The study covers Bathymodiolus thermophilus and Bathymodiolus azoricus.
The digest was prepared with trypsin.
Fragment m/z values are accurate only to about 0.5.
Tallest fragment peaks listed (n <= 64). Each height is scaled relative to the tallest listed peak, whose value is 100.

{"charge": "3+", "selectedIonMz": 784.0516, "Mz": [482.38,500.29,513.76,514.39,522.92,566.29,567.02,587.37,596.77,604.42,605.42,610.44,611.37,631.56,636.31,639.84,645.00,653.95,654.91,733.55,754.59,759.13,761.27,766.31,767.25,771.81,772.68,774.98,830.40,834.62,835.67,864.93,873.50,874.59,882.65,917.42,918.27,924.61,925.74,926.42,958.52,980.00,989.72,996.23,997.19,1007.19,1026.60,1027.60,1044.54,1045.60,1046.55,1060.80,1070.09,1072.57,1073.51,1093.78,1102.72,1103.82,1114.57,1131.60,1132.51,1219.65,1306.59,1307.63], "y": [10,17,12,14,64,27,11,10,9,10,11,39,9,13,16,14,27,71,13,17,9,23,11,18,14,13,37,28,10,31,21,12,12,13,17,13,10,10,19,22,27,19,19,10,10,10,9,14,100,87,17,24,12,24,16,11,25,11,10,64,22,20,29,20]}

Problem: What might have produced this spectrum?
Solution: VIESASGDAQNFSPLTETELNK
Probability correct: 99%

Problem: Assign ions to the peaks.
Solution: 604.42 (y5); 733.55 (y6); 834.62 (y7); 1044.54 (y9); 522.92 (y9^2); 1131.60 (y10); 566.29 (y10^2); 639.84 (y11^2); 882.65 (y16^2); 500.29 (b5); 587.37 (b6); 830.40 (b9); 958.52 (b10); 1072.57 (b11); 1219.65 (b12); 610.44 (b12^2); 1306.59 (b13); 653.95 (b13^2); 759.13 (b15^2); 924.61 (b18^2); 1102.72 (b21^2); 1026.60 (y9-18); 1027.60 (y9-17); 1114.57 (y10-17); 645.00 (b13-18^2); 980.00 (b19-18^2); 835.67 (y7 iso1); 1073.51 (b11 iso1); 1132.51 (y10 iso1); 1307.63 (b13 iso1)